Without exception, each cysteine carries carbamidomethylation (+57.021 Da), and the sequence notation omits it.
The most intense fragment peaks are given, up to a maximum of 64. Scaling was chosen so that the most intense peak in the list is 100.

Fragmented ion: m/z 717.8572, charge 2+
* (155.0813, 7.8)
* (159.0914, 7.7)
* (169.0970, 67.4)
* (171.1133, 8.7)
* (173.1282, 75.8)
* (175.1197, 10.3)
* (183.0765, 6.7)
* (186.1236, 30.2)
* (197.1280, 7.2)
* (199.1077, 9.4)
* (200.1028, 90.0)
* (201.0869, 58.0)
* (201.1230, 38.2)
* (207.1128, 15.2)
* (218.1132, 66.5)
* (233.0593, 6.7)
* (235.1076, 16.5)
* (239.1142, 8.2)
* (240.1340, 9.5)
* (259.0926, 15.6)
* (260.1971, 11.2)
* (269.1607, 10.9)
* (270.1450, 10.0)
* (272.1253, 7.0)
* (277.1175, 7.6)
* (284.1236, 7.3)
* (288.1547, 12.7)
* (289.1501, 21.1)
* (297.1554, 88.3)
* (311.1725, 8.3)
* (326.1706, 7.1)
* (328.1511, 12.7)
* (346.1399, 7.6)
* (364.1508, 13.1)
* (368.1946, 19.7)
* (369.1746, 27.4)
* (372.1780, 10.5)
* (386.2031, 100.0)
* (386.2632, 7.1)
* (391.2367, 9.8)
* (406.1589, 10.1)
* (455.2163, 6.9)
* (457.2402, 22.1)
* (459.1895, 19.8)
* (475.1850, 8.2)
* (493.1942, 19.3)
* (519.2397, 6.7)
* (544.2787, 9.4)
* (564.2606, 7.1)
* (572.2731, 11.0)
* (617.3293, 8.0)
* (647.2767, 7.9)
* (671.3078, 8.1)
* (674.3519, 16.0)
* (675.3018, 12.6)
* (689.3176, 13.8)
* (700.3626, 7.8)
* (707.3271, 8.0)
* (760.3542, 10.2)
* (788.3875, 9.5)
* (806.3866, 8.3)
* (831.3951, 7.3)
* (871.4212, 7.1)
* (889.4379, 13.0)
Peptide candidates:
1) TVSFEELTAAPAQA (prob. 99%)
Mods: none
Calculated mass: 1433.7038 Da
Error: -2.8 ppm
Bonds covered: 8 of 13
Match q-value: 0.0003
Neutral mass: 1433.700 Da
Stretches of unproven order: T1-V2, F4-E5, E6-L7, T8-A9, Q13-A14
Annotation:
m/z 218.1132: y2
m/z 289.1501: y3
m/z 386.2031: y4
m/z 457.2402: y5
m/z 201.1230: b2
m/z 288.1547: b3
m/z 564.2606: b5
m/z 806.3866: b7
m/z 200.1028: y2-H2O
m/z 201.0869: y2-NH3
m/z 272.1253: y3-NH3
m/z 368.1946: y4-H2O
m/z 369.1746: y4-NH3
m/z 270.1450: b3-H2O
m/z 675.3018: b6-H2O
m/z 788.3875: b7-H2O
m/z 173.1282: a2
m/z 169.0970: int. AP
m/z 207.1128: int. SF-CO
m/z 235.1076: int. SF
m/z 240.1340: int. AAP
m/z 259.0926: int. EE
m/z 277.1175: int. FE
m/z 297.1554: int. PAQ
m/z 311.1725: int. AAPA
m/z 346.1399: int. SFE-H2O
m/z 364.1508: int. SFE
m/z 372.1780: int. EEL
m/z 406.1589: int. FEE
m/z 493.1942: int. SFEE

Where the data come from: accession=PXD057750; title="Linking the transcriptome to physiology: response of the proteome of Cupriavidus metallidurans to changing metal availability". The sample is from Cupriavidus metallidurans CH34. Conditions of this sample: medium: Tris-buffered mineral salt medium with sodium gluconate. Proteins were proteolysed with trypsin. Run on Orbitrap Exploris 480, fragmented with HCD.